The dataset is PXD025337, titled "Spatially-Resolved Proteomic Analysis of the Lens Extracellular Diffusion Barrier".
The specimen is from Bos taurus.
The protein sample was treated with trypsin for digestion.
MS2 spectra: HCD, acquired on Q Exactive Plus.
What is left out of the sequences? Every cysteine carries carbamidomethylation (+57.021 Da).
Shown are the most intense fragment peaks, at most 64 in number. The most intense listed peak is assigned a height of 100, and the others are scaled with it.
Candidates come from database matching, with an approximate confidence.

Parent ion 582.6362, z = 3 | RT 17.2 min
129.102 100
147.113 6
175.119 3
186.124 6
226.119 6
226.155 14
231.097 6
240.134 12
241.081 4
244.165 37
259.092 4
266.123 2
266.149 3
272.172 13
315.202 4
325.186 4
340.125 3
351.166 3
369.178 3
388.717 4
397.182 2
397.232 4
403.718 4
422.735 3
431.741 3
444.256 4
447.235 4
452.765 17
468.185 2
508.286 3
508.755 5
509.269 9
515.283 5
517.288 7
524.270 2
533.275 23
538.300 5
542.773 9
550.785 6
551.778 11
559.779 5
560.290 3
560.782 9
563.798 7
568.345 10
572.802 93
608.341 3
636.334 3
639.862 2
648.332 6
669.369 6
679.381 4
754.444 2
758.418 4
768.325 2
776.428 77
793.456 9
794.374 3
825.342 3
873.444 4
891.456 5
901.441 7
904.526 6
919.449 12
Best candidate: SDHQTQAGKPQPLNPK (0.99)
Mods: none
Calculated monoisotopic mass: 1744.8856 Da
Backbone bonds with an ion: 9 of 15
Protein: Beta-crystallin B2 (CRYBB2, P02522)
Residues: 3-18
Taxon: Bos taurus
Order taken from the database: S1-D2, T5-A7, P10-Q11, P12-N14
Matched peaks: 147.113 y1, 244.165 y2, 568.345 y5, 793.456 y7, 397.232 y7(2+), 639.862 y12(2+), 515.283 y14(3+), 340.125 b3, 468.185 b4, 768.325 b7, 825.342 b8, 129.102 y1-H2O, 226.155 y2-H2O, 679.381 y6-NH3, 776.428 y7-NH3, 388.717 y7-NH3(2+), 904.526 y8-NH3, 452.765 y8-NH3(2+), 873.444 precursor(2+), 325.186 PLN internal